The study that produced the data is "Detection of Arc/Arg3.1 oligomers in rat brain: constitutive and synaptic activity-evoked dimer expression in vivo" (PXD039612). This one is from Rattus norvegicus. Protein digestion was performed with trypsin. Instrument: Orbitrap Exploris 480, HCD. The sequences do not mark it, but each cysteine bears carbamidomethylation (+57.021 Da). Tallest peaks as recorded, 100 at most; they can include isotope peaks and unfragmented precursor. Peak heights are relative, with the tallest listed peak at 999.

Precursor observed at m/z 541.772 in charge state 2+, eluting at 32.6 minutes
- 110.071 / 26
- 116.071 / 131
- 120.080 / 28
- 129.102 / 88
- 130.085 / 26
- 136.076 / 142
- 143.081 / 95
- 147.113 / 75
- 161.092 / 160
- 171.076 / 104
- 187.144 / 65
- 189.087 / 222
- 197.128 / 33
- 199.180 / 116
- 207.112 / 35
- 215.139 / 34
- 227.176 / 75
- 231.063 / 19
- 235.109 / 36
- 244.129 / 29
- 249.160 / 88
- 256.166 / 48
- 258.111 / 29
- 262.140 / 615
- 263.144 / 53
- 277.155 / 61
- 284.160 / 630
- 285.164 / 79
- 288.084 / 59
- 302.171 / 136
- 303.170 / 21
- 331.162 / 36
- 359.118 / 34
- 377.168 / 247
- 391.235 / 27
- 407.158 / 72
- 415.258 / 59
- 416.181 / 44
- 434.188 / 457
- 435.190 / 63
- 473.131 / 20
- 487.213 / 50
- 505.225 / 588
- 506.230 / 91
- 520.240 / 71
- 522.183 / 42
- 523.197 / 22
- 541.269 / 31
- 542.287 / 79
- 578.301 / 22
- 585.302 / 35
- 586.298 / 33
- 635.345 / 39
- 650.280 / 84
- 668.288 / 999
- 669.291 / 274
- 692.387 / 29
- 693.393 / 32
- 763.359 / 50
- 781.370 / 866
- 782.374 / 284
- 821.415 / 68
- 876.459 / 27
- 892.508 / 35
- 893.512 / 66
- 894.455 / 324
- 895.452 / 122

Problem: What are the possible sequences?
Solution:
1) STILYAGN(deam)DK (0.99)

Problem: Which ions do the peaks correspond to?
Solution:
  129.102 y1-H2O
  130.085 y1-NH3
  136.076 Y immonium
  147.113 y1
  161.092 a2
  171.076 b2-H2O
  187.144 internal TI-CO
  189.087 b2
  197.128 internal TI-H2O
  199.180 internal IL-CO
  207.112 internal YA-CO
  215.139 internal TI
  227.176 internal IL
  231.063 internal N(deam)D
  235.109 internal YA
  244.129 y2-H2O
  249.160 internal LY-CO
  262.140 y2
  263.144 y2 iso1
  277.155 internal LY
  284.160 b3-H2O
  285.164 b3-H2O iso1
  288.084 internal GN(deam)D
  302.171 b3
  359.118 internal AGN(deam)D
  377.168 y3
  407.158 internal YAGN(deam)
  415.258 b4
  416.181 y4-H2O
  434.188 y4
  435.190 y4 iso1
  487.213 y5-H2O
  505.225 y5
  506.230 y5 iso1
  650.280 y6-H2O
  668.288 y6
  669.291 y6 iso1
  763.359 y7-H2O
  781.370 y7
  782.374 y7 iso1
  894.455 y8
  895.452 y8 iso1

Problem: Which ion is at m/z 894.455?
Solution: The ion y8 gives the peak at m/z 894.455; it corresponds to the last 8 residues (ILYAGNDK), charge 1+.

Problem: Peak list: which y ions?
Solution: y1, y2, y3, y4, y5, y6, y7 and y8.

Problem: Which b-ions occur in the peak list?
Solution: b2, b3 and b4.

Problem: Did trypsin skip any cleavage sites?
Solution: No missed cleavages.